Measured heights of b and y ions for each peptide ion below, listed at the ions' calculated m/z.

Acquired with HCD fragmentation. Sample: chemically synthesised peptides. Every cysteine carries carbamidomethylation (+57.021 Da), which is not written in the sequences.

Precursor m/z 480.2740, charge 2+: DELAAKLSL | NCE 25
[
132.102   90 "y1"
219.134   110 "y2"
245.077   1000 "b2"
332.218   10 "y3"
358.161   250 "b3"
358.239   40 "y7++"
429.198   80 "b4"
460.313   80 "y4"
500.235   30 "b5"
531.350   250 "y5"
602.387   430 "y6"
715.471   200 "y7"
741.414   20 "b7"
828.446   20 "b8"
]

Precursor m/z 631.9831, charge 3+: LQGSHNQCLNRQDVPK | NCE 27
[
147.113   70 "y1"
242.150   150 "b2"
244.166   410 "y2"
299.171   30 "b3"
343.234   130 "y3"
523.262   20 "b5"
629.322   30 "y10++"
686.344   90 "y11++"
754.873   120 "y12++"
776.358   460 "b13++"
798.389   30 "y13++"
825.892   490 "b14++"
826.900   1000 "y14++"
890.929   90 "y15++"
]

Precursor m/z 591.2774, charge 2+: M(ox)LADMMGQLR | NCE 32
[
175.119   110 "y1"
261.127   370 "b2"
288.203   60 "y2"
332.164   230 "b3"
416.262   20 "y3"
447.191   100 "b4"
473.283   300 "y4"
578.231   20 "b5"
604.324   340 "y5"
735.364   390 "y6"
850.391   650 "y7"
921.428   1000 "y8"
1034.512   120 "y9"
]

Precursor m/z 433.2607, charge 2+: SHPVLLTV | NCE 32
[
110.071   110 "imm(H)"
118.086   790 "y1"
219.134   690 "y2"
225.098   1000 "b2"
322.151   100 "b3"
421.219   600 "b4"
534.303   940 "b5"
647.388   430 "b6"
748.435   80 "b7"
]

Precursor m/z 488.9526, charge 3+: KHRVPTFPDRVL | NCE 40
[
132.102   60 "y1"
211.635   30 "b3++"
231.170   20 "y2"
261.169   20 "b4++"
266.161   10 "b2"
300.179   180 "y5++"
309.695   40 "b5++"
360.219   60 "b6++"
387.271   370 "y3"
422.262   80 "b3"
433.753   40 "b7++"
502.298   190 "y4"
521.331   70 "b4"
539.793   20 "b9++"
599.351   1000 "y5"
600.348   400 "y10++"
667.378   10 "b11++"
668.878   490 "y11++"
719.431   20 "b6"
746.420   150 "y6"
847.467   70 "y7"
866.500   20 "b7"
944.520   120 "y8"
1043.588   60 "y9"
]

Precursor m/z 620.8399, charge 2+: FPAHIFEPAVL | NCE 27
[
132.102   130 "y1"
231.170   210 "y2"
399.260   80 "y4"
421.713   20 "b7++"
453.224   30 "b4"
470.240   340 "b8++"
505.758   320 "b9++"
555.293   180 "b10++"
566.309   80 "b5"
713.377   60 "b6"
842.420   320 "b7"
939.472   20 "b8"
996.551   10 "y9"
1010.509   1000 "b9"
1109.578   190 "b10"
]

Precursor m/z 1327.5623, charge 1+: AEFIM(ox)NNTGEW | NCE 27
[
201.087   160 "b2"
205.097   50 "y1"
334.140   50 "y2"
348.155   820 "b3"
391.161   50 "y3"
461.239   660 "b4"
492.209   270 "y4"
606.252   220 "y5"
608.275   1000 "b5"
720.295   670 "y6"
722.318   610 "b6"
836.361   710 "b7"
867.330   770 "y7"
937.408   840 "b8"
980.414   230 "y8"
994.430   250 "b9"
1123.472   640 "b10"
1127.483   160 "y9"
]

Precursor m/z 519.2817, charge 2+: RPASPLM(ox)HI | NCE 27
[
254.161   20 "b2"
255.145   20 "b5++"
269.161   660 "y2"
325.198   30 "b3"
385.205   200 "b7++"
412.230   70 "b4"
416.196   100 "y3"
453.734   900 "b8++"
529.280   10 "y4"
622.367   320 "b6"
626.333   60 "y5"
713.365   30 "y6"
769.403   1000 "b7"
784.402   10 "y7"
881.455   90 "y8"
906.461   80 "b8"
]

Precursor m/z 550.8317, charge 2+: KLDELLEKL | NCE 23
[
132.102   95 "y1"
242.186   95 "b2"
260.197   324 "y2"
357.213   162 "b3"
389.239   122 "y3"
485.284   108 "b8++"
486.256   81 "b4"
502.324   68 "y4"
599.340   149 "b5"
615.408   81 "y5"
712.424   311 "b6"
744.450   149 "y6"
841.467   1000 "b7"
859.477   378 "y7"
969.562   162 "b8"
972.561   459 "y8"
]

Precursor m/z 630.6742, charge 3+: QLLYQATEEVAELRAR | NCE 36
[
175.119   170 "y1"
242.150   190 "b2"
246.156   70 "y2"
258.174   70 "y4++"
355.234   150 "b3"
358.214   20 "y6++"
407.748   130 "y7++"
472.270   180 "y8++"
515.341   120 "y4"
536.791   90 "y9++"
587.315   390 "y10++"
622.833   740 "y11++"
644.384   50 "y5"
686.863   610 "y12++"
715.421   120 "y6"
768.394   1000 "y13++"
814.489   70 "y7"
824.936   980 "y14++"
881.478   90 "y15++"
943.532   60 "y8"
1072.575   20 "y9"
1173.622   80 "y10"
1244.659   50 "y11"
]

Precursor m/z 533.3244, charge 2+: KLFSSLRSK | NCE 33
[
147.113   70 "y1"
234.145   140 "y2"
242.186   90 "b2"
389.255   30 "b3"
390.246   20 "y3"
412.735   30 "y7++"
460.272   20 "b8++"
469.277   130 "y8++"
503.330   30 "y4"
590.362   90 "y5"
677.394   340 "y6"
824.462   1000 "y7"
919.536   30 "b8"
937.547   510 "y8"
]